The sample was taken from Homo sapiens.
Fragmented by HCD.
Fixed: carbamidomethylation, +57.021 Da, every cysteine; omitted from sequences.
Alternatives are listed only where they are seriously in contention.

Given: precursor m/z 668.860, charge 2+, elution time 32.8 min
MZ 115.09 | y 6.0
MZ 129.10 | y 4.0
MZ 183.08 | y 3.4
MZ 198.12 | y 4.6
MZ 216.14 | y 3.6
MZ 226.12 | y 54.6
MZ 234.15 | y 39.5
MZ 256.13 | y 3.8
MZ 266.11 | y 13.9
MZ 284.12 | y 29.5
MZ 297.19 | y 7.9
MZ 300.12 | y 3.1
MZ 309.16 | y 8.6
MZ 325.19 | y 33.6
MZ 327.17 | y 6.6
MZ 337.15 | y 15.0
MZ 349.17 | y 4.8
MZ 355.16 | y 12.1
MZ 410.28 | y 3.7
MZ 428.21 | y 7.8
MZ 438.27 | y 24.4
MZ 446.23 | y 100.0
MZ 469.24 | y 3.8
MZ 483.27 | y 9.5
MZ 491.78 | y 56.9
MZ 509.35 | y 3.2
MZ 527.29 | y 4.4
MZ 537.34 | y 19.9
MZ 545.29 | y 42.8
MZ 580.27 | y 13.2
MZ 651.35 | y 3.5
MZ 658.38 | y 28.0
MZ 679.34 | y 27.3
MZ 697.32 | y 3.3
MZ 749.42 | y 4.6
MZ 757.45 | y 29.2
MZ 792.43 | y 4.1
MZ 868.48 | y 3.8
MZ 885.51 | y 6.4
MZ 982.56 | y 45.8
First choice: (pyro)-QATAPQVIVPDSK
Reliability: 0.99
Modified residues: cyclisation to pyroglutamate on the N-terminus | Chemical formula: C59H97N15O20 | Monoisotopic mass: 1335.7034 Da | Explained intensity: 94% | Backbone bonds with an ion: 10 of 12 | Precursor neutral mass: 1335.705 Da
Explained peaks: 234.15 = y2, 349.17 = y3, 446.23 = y4, 545.29 = y5, 658.38 = y6, 757.45 = y7, 885.51 = y8, 982.56 = y9, 491.78 = y9^2, 183.08 = b2, 284.12 = b3, 355.16 = b4, 580.27 = b6, 679.34 = b7, 792.43 = b8, 129.10 = y1-18, 216.14 = y2-18, 428.21 = y4-18, 527.29 = y5-18, 868.48 = y8-17, 483.27 = y9-17^2, 266.11 = b3-18, 337.15 = b4-18, 256.13 = a3, 327.17 = a4, 198.12 = internal PQ-28, 226.12 = internal PQ, 300.12 = internal PDS, 325.19 = internal PQV, 438.27 = internal PQVI, 537.34 = internal PQVIV